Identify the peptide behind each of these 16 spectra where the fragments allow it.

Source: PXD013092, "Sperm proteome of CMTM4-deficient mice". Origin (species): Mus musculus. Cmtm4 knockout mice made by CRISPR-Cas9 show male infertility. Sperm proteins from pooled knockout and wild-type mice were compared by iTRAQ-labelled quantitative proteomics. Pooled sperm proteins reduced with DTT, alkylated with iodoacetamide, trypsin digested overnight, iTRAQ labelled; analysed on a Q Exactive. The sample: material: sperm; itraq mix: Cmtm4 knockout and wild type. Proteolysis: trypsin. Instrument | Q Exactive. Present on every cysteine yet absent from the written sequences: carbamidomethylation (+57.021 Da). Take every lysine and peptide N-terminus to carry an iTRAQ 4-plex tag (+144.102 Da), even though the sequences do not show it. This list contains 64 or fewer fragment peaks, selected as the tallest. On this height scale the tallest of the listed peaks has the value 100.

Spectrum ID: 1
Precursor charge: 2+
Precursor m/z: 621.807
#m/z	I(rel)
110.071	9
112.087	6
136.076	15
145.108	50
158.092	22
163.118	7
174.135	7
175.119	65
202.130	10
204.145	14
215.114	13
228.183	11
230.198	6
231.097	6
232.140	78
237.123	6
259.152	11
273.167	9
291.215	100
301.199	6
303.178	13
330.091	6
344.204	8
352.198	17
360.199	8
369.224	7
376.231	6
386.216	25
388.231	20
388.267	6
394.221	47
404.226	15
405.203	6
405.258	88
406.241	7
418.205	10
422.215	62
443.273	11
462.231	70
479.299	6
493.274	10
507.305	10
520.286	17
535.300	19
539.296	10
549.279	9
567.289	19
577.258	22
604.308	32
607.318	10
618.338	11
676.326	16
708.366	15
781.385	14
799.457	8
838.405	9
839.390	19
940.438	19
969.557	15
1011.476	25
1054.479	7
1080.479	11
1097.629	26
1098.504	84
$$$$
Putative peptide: SATYVN(+0.98)TEGR [almost certain]
Chemical formula: C49[13C]3H83N14[15N]O20
Peak assignments: 112.087 (imm. R-NH3) | 136.076 (imm. Y) | 145.108 (cleaved tag) | 158.092 (y1-NH3) | 175.119 (y1) | 204.145 (a1) | 215.114 (y2-NH3) | 232.140 (b1) | 303.178 (b2) | 376.231 (a3) | 386.216 (b3-H2O) | 404.226 (b3) | 462.231 (y4) | 539.296 (a4) | 549.279 (b4-H2O) | 567.289 (b4) | 577.258 (y5) | 676.326 (y6) | 781.385 (b6) | 839.390 (y7) | 940.438 (y8) | 1011.476 (b8)

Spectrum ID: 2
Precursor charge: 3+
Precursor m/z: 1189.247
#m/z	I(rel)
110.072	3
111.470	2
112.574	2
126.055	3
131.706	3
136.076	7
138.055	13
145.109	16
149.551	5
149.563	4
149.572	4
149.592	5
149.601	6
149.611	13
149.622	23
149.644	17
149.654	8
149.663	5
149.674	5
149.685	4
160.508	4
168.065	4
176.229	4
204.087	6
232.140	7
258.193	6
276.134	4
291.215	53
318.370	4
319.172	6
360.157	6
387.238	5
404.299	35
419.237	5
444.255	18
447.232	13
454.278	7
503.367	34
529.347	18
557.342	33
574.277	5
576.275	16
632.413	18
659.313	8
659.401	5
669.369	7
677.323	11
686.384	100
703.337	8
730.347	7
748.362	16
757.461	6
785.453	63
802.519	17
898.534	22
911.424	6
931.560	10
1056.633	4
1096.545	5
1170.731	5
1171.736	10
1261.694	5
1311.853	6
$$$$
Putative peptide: SSQETAYQETPFQDLVTQNRPSQDSQYK isolated at M+2 [highly likely]
Chemical formula: C147[13C]6H235N41[15N]2O55
Peak assignments: 136.076 (imm. Y) | 145.109 (cleaved tag) | 232.140 (b1) | 291.215 (y1) | 319.172 (b2) | 419.237 (a3) | 447.232 (b3) | 454.278 (y2) | 576.275 (b4) | 659.313 (b5-H2O) | 669.369 (y4) | 677.323 (b5) | 730.347 (b6-H2O) | 748.362 (b6) | 911.424 (b7) | 1096.545 (y8)

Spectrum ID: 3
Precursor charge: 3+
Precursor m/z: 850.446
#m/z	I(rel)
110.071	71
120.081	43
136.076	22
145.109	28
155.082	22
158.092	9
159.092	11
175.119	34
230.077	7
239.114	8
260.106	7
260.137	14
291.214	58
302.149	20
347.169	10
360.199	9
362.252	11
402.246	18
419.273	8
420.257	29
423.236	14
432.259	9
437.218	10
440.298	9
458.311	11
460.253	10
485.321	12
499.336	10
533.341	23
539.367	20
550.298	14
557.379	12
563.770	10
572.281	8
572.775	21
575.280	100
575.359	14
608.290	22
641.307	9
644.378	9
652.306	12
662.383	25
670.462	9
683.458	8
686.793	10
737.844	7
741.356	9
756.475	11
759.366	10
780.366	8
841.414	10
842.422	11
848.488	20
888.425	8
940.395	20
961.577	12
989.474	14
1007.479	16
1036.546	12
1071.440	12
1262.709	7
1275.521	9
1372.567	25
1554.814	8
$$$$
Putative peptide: DSLDPSFTHAMQLLSVEIEK isolated at M+1 [almost certain]
Chemical formula: C107[13C]6H182N26[15N]2O36S
Peak assignments: 110.071 (imm. H) | 120.081 (imm. F) | 145.109 (cleaved tag) | 239.114 (TH internal) | 260.106 (MQ internal) | 260.137 (b1) | 291.214 (y1) | 347.169 (b2) | 402.246 (y2-H2O) | 420.257 (y2) | 432.259 (a3) | 460.253 (b3) | 533.341 (y3) | 563.770 (b9-H2O²⁺) | 572.775 (b9²⁺) | 575.280 (b4) | 608.290 (b10²⁺) | 641.307 (PSFTHA internal) | 644.378 (y4-H2O) | 662.383 (y4) | 737.844 (b12²⁺) | 741.356 (b6-H2O) | 759.366 (b6) | 842.422 (b14-NH3²⁺) | 848.488 (y6) | 888.425 (b7-H2O) | 961.577 (y7) | 989.474 (b8-H2O) | 1007.479 (b8)

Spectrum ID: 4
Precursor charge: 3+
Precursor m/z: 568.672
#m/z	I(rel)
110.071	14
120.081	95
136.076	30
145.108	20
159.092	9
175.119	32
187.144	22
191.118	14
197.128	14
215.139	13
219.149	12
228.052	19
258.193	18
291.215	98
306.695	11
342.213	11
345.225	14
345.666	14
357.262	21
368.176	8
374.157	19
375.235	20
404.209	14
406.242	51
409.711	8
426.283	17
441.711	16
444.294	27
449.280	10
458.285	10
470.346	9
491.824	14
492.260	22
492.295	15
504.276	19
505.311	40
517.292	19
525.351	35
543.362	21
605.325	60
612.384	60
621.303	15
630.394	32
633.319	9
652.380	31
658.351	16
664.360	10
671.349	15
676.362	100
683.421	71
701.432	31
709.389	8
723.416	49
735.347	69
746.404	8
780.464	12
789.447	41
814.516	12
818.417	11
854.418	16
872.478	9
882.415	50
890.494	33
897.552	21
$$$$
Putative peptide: LVSVSALTLATETVR [almost certain]
Chemical formula: C72[13C]3H134N19[15N]O24
Peak assignments: 145.108 (cleaved tag) | 175.119 (y1) | 187.144 (LT-CO internal) | 197.128 (LT-H2O internal) | 215.139 (LT internal) | 258.193 (b1) | 357.262 (b2) | 375.235 (y3) | 426.283 (b3-H2O) | 444.294 (b3) | 504.276 (y4) | 525.351 (b4-H2O) | 543.362 (b4) | 605.325 (y5) | 612.384 (b5-H2O) | 630.394 (b5) | 658.351 (y6-H2O) | 676.362 (y6) | 683.421 (b6-H2O) | 701.432 (b6) | 789.447 (y7) | 814.516 (b7) | 872.478 (y8-H2O) | 890.494 (y8) | 897.552 (b8-H2O)

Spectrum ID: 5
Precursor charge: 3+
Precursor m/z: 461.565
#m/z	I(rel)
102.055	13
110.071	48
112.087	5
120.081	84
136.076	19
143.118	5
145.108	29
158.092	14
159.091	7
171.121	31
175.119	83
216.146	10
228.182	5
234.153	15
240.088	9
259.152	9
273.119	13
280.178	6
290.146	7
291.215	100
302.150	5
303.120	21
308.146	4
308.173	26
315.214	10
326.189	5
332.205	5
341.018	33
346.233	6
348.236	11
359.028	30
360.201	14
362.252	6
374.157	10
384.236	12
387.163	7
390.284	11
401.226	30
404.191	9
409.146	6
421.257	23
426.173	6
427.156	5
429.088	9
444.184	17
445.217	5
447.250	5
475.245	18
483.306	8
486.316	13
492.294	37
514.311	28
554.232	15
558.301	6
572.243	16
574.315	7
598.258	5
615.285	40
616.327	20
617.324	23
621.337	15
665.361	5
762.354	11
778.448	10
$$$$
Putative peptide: YLAEFAT(-18.01)GNDR [highly likely]
Chemical formula: C59[13C]3H91N16[15N]O19
Peak assignments: 102.055 (imm. E) | 112.087 (imm. R-NH3) | 120.081 (imm. F) | 136.076 (imm. Y) | 145.108 (cleaved tag) | 158.092 (y1-NH3) | 175.119 (y1) | 273.119 (y2-NH3) | 280.178 (a1) | 290.146 (y2) | 302.150 (FAT(-18.01) internal) | 308.146 (y6²⁺) | 308.173 (b1) | 387.163 (y3-NH3) | 404.191 (y3) | 421.257 (b2) | 444.184 (y4-NH3) | 492.294 (b3) | 598.258 (y6-NH3) | 615.285 (y6) | 621.337 (b4) | 762.354 (y7)

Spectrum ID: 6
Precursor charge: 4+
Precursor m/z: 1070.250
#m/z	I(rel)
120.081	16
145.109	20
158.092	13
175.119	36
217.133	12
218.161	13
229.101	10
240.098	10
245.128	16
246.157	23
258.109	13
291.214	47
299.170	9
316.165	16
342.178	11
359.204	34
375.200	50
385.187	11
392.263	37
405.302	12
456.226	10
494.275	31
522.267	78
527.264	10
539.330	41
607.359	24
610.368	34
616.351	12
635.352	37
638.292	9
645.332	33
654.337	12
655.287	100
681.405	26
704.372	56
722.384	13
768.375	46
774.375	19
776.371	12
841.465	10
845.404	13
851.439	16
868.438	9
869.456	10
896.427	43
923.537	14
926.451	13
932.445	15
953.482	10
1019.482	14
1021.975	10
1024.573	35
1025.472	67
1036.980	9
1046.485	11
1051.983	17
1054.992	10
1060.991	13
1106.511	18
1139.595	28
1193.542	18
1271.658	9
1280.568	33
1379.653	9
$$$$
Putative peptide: MYTDIQEPMLNAAQEQFGGNPFASLVSSSSSAEGTQPSR isolated at M+1 [about even] / MYTDIQEPMLNAAQEQFGGN(+0.98)PFASLVSSSSSAEGTQPSR [less likely]
A deamidated peptide is hard to tell from a heavier isotope of the unmodified one.
Peak assignments, assuming the first: 120.081 (imm. F) | 145.109 (cleaved tag) | 158.092 (y1-NH3) | 175.119 (y1) | 240.098 (AEG-H2O internal) | 245.128 (y2-NH3) | 258.109 (AEG internal) | 299.170 (LNA internal) | 316.165 (PFA internal) | 342.178 (y3-NH3) | 359.204 (y3) | 456.226 (PMLN internal) | 527.264 (PMLNA internal) | 645.332 (y6) | 655.287 (b4) | 768.375 (b5) | 774.375 (y7) | 845.404 (y8) | 868.438 (a6) | 896.427 (b6) | 932.445 (y9) | 1019.482 (y10) | 1025.472 (b7) | 1106.511 (y11) | 1193.542 (y12) | 1280.568 (y13) | 1379.653 (y14)

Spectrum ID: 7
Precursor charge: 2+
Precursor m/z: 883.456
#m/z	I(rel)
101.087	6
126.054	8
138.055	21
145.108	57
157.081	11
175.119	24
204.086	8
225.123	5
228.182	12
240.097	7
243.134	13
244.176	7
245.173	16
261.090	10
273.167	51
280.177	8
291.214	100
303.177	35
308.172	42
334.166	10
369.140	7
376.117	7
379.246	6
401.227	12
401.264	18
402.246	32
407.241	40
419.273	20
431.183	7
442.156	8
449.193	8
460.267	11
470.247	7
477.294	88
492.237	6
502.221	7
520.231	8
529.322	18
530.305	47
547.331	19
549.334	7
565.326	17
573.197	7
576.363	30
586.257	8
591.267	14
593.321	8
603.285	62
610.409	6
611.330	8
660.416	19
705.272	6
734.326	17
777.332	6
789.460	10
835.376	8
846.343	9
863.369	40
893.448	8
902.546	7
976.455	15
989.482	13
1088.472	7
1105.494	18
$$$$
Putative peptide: QQSDMELEIQQK isolated at M+1 [almost certain]
Chemical formula: C68[13C]6H125N19[15N]2O26S
Peak assignments: 145.108 (cleaved tag) | 225.123 (EL-H2O internal) | 243.134 (EL internal) | 245.173 (a1) | 261.090 (ME internal) | 273.167 (b1) | 291.214 (y1) | 376.117 (DME internal) | 401.227 (b2) | 401.264 (y2-H2O) | 402.246 (y2-NH3) | 419.273 (y2) | 460.267 (a3) | 470.247 (b3-H2O) | 529.322 (y3-H2O) | 530.305 (y3-NH3) | 547.331 (y3) | 586.257 (b4-NH3) | 603.285 (b4) | 660.416 (y4) | 734.326 (b5) | 789.460 (y5) | 835.376 (a6) | 846.343 (b6-NH3) | 863.369 (b6) | 902.546 (y6) | 976.455 (b7) | 1088.472 (b8-NH3) | 1105.494 (b8)

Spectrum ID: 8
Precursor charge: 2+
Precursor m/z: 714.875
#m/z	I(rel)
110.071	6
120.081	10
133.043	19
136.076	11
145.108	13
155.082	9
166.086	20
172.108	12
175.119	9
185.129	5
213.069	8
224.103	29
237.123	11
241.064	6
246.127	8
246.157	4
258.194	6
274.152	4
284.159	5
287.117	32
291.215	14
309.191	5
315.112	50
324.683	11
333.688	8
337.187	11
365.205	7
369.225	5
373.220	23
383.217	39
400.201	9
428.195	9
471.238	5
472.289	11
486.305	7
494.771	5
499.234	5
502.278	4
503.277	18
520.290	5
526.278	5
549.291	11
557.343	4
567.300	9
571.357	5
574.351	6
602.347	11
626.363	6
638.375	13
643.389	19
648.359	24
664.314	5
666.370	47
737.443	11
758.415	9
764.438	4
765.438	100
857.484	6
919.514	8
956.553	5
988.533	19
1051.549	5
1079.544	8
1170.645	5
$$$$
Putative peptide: THPSVVPGCIAF [almost certain]
Chemical formula: C62[13C]3H101N16[15N]O17S
Peak assignments: 110.071 (imm. H) | 120.081 (imm. F) | 133.043 (imm. C(cam)) | 145.108 (cleaved tag) | 166.086 (y1) | 237.123 (y2) | 246.157 (b1) | 284.159 (PSV internal) | 315.112 (PGC internal) | 365.205 (b2-H2O) | 383.217 (b2) | 428.195 (PGCI internal) | 499.234 (PGCIA internal) | 549.291 (b4-H2O) | 567.300 (b4) | 638.375 (a5) | 648.359 (b5-H2O) | 664.314 (y6) | 666.370 (b5) | 737.443 (a6) | 765.438 (b6) | 919.514 (b8) | 1051.549 (a9) | 1079.544 (b9)

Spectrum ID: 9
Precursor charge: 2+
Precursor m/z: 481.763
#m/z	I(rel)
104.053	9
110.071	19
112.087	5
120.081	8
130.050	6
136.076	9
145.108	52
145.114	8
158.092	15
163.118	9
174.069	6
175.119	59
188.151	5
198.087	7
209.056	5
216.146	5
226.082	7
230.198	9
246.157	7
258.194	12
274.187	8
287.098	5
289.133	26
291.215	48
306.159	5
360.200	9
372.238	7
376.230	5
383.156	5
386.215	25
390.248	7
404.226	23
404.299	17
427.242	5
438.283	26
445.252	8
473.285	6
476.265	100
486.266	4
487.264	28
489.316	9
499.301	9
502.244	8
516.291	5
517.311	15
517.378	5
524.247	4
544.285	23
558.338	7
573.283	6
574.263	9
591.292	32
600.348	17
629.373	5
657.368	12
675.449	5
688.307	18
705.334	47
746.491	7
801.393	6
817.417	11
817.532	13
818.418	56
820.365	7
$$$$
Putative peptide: INN(+0.98)GIMR [almost certain]
Chemical formula: C37[13C]3H71N12[15N]O12S
Peak assignments: 104.053 (imm. M) | 112.087 (imm. R-NH3) | 145.108 (cleaved tag) | 158.092 (y1-NH3) | 175.119 (y1) | 230.198 (a1) | 258.194 (b1) | 287.098 (NN(+0.98)G internal) | 289.133 (y2-NH3) | 306.159 (y2) | 372.238 (b2) | 476.265 (y4) | 487.264 (b3) | 516.291 (a4) | 544.285 (b4) | 574.263 (y5-NH3) | 591.292 (y5) | 629.373 (a5) | 657.368 (b5) | 688.307 (y6-NH3) | 705.334 (y6)

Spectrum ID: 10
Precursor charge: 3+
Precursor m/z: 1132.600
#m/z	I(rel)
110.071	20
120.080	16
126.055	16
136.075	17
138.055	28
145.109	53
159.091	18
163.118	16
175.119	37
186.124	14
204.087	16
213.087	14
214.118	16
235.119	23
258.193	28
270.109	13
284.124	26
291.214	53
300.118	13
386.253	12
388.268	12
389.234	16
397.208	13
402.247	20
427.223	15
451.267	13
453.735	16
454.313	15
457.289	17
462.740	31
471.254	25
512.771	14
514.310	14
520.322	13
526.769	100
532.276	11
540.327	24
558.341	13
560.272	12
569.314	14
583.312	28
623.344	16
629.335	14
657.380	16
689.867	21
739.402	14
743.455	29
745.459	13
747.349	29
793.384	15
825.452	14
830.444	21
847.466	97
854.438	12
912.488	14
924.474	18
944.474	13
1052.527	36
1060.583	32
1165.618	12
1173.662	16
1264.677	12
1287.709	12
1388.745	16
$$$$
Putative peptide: IMPHTEAQIVNVETGELTNLNVPGELYIR isolated at M+1 [almost certain]
Chemical formula: C147[13C]3H244N39[15N]O47S
Peak assignments: 110.071 (imm. H) | 136.075 (imm. Y) | 145.109 (cleaved tag) | 175.119 (y1) | 186.124 (VN-CO internal) | 214.118 (VN internal) | 235.119 (PH internal) | 258.193 (b1) | 284.124 (PGE internal) | 389.234 (b2) | 397.208 (PGEL internal) | 427.223 (b6²⁺) | 451.267 (y3) | 453.735 (b7-H2O²⁺) | 462.740 (b7²⁺) | 526.769 (b8²⁺) | 560.272 (PGELY internal) | 583.312 (b9²⁺) | 623.344 (b4) | 689.867 (b11²⁺) | 739.402 (b12²⁺) | 830.444 (y7-NH3) | 847.466 (y7) | 854.438 (b14²⁺) | 924.474 (b7) | 1052.527 (b8) | 1060.583 (y9) | 1165.618 (b9) | 1173.662 (y10) | 1264.677 (b10) | 1287.709 (y11) | 1388.745 (y12)

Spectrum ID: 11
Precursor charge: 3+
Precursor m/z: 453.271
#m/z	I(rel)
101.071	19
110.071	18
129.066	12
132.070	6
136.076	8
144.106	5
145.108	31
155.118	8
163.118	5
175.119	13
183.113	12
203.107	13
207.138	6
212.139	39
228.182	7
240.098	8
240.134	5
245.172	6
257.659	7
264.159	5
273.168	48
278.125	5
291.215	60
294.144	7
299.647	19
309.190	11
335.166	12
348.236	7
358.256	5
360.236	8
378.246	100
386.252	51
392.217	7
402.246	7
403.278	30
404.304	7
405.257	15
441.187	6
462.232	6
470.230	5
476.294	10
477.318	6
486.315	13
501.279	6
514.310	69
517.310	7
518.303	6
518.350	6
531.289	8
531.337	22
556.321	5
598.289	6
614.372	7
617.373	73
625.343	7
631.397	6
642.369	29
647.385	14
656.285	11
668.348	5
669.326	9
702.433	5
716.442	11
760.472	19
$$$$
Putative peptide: QLQQVGT(-18.01)VSK [highly likely]
Chemical formula: C54[13C]6H104N16[15N]2O17
Peak assignments: 101.071 (imm. Q) | 145.108 (cleaved tag) | 155.118 (T(-18.01)V-CO internal) | 183.113 (T(-18.01)V internal) | 240.134 (VGT(-18.01) internal) | 245.172 (a1) | 273.168 (b1) | 291.215 (y1) | 309.190 (y5²⁺) | 358.256 (a2) | 360.236 (y2-H2O) | 378.246 (y2) | 386.252 (b2) | 477.318 (y3) | 486.315 (a3) | 514.310 (b3) | 614.372 (a4) | 617.373 (y5) | 625.343 (b4-NH3) | 642.369 (b4) | 716.442 (y6)

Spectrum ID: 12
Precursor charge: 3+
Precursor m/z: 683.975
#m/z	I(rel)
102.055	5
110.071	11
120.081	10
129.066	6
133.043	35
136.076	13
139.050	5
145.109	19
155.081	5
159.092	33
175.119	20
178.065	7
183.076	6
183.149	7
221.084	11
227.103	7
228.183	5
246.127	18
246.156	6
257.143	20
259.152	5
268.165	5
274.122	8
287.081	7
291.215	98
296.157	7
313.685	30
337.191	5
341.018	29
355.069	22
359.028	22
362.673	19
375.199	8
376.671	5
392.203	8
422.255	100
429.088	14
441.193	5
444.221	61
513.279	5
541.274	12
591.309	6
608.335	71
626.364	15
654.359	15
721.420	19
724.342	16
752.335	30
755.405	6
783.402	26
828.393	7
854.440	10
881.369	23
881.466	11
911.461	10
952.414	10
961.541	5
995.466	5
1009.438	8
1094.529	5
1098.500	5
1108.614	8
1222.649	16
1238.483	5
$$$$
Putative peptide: TES(+79.97)PIEAGCCLWMK [almost certain]
Chemical formula: C79[13C]6H137N20[15N]2O28PS3
Peak assignments: 102.055 (imm. E) | 129.066 (AG internal) | 133.043 (imm. C(cam)) | 145.109 (cleaved tag) | 159.092 (imm. W) | 246.127 (CL-CO internal) | 246.156 (b1) | 274.122 (CL internal) | 291.215 (y1) | 296.157 (y3-NH3²⁺) | 375.199 (b2) | 422.255 (y2) | 444.221 (b3-H3PO4) | 541.274 (b4-H3PO4) | 591.309 (y3-NH3) | 608.335 (y3) | 654.359 (b5-H3PO4) | 721.420 (y4) | 724.342 (a5) | 752.335 (b5) | 783.402 (b6-H3PO4) | 854.440 (b7-H3PO4) | 881.369 (b6) | 911.461 (b8-H3PO4) | 952.414 (b7) | 1009.438 (b8) | 1098.500 (y7)

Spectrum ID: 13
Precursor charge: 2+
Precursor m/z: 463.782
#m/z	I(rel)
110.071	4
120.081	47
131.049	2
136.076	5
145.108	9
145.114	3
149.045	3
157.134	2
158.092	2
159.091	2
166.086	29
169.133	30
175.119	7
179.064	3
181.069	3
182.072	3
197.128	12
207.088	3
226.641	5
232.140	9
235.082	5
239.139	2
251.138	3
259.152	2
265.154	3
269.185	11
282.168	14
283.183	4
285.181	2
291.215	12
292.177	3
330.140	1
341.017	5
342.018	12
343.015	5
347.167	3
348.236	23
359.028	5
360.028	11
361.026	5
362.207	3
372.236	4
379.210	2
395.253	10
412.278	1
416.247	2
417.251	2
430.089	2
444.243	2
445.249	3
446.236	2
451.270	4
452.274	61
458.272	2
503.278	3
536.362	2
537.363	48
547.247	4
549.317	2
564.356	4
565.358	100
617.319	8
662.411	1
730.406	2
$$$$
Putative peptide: HLGLPVF [almost certain]
Chemical formula: C43[13C]3H71N10[15N]O9
Peak assignments: 110.071 (imm. H) | 120.081 (imm. F) | 145.108 (cleaved tag) | 166.086 (y1) | 169.133 (PV-CO internal) | 197.128 (PV internal) | 265.154 (y2) | 282.168 (b1) | 283.183 (b4²⁺) | 362.207 (y3) | 372.236 (b6-H2O²⁺) | 395.253 (b2) | 452.274 (b3) | 537.363 (a4) | 565.358 (b4) | 662.411 (b5)

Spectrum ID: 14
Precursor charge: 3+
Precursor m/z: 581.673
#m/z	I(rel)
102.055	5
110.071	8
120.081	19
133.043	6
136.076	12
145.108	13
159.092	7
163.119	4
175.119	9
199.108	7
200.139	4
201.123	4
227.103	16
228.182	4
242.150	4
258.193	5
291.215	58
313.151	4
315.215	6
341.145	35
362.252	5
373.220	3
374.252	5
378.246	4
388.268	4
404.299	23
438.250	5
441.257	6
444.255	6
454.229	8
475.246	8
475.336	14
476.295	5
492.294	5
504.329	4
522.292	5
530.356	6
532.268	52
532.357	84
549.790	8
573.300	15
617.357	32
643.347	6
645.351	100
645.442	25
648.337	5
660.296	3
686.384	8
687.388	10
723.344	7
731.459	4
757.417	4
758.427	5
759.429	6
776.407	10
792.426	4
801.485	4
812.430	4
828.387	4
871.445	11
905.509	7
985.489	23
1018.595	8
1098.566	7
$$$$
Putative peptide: GLCGIPENLIGALK [almost certain]
Chemical formula: C72[13C]6H135N19[15N]2O21S
Peak assignments: 102.055 (imm. E) | 133.043 (imm. C(cam)) | 145.108 (cleaved tag) | 199.108 (PE-CO internal) | 227.103 (PE internal) | 242.150 (IGA internal) | 291.215 (y1) | 315.215 (b2) | 341.145 (PEN internal) | 404.299 (y2) | 454.229 (IPEN internal) | 475.246 (b3) | 475.336 (y3) | 532.268 (b4) | 532.357 (y4) | 617.357 (a5) | 645.351 (b5) | 645.442 (y5) | 871.445 (b7) | 985.489 (b8) | 1098.566 (b9)

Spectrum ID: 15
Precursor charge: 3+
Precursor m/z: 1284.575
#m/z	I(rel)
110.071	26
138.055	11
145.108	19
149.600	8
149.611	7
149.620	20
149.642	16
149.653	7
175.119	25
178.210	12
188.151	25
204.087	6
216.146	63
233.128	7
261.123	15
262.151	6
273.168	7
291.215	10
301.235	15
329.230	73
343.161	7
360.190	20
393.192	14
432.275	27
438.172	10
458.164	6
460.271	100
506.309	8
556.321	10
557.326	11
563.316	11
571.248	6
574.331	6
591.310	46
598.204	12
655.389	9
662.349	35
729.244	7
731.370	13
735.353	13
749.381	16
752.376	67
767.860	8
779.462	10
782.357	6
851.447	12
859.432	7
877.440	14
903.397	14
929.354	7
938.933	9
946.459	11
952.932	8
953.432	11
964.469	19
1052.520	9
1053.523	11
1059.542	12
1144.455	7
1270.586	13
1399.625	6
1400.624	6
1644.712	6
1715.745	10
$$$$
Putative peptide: AIMMASQSLMCGHQDVMVAGGMESMSNVPYVMSR isolated at M+2 [almost certain]
Chemical formula: C155[13C]3H261N44[15N]O50S8
Peak assignments: 110.071 (imm. H) | 145.108 (cleaved tag) | 175.119 (y1) | 188.151 (a1) | 216.146 (b1) | 233.128 (PY-CO internal) | 261.123 (PY internal) | 262.151 (y2) | 301.235 (a2) | 329.230 (b2) | 343.161 (QDV internal) | 360.190 (VPY internal) | 393.192 (y3) | 432.275 (a3) | 438.172 (GHQD internal) | 460.271 (b3) | 563.316 (a4) | 591.310 (b4) | 662.349 (b5) | 731.370 (b6-H2O) | 735.353 (y6-NH3) | 749.381 (b6) | 752.376 (y6) | 851.447 (y7) | 859.432 (b7-H2O) | 877.440 (b7) | 903.397 (b15²⁺) | 946.459 (b8-H2O) | 952.932 (b16²⁺) | 953.432 (b16²⁺ M+1) | 964.469 (b8) | 1052.520 (y9) | 1053.523 (y9 M+1) | 1059.542 (b9-H2O) | 1270.586 (y11) | 1399.625 (y12) | 1400.624 (y12 M+1) | 1644.712 (y15) | 1715.745 (y16)

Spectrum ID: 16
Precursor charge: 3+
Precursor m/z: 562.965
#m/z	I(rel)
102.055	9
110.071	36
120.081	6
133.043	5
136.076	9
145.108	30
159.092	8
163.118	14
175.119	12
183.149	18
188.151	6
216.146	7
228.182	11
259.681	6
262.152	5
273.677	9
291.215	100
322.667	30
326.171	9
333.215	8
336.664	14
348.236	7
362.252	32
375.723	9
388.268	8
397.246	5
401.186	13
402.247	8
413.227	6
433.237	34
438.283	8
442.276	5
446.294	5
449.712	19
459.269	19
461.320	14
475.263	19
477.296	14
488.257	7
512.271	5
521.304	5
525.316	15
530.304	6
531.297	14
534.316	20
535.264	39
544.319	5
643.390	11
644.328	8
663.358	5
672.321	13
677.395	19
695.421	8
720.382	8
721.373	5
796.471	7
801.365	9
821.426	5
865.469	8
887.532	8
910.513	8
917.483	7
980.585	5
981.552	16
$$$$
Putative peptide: KEFGDTGEGWK isolated at M+1 [almost certain]
Chemical formula: C68[13C]9H116N17[15N]3O22
Peak assignments: 102.055 (imm. E) | 120.081 (imm. F) | 145.108 (cleaved tag) | 159.092 (imm. W) | 273.677 (b2²⁺) | 291.215 (y1) | 375.723 (b4²⁺) | 433.237 (b5²⁺) | 477.296 (y2) | 512.271 (b7²⁺) | 534.316 (y3) | 663.358 (y4) | 720.382 (y5) | 821.426 (y6) | 865.469 (b5)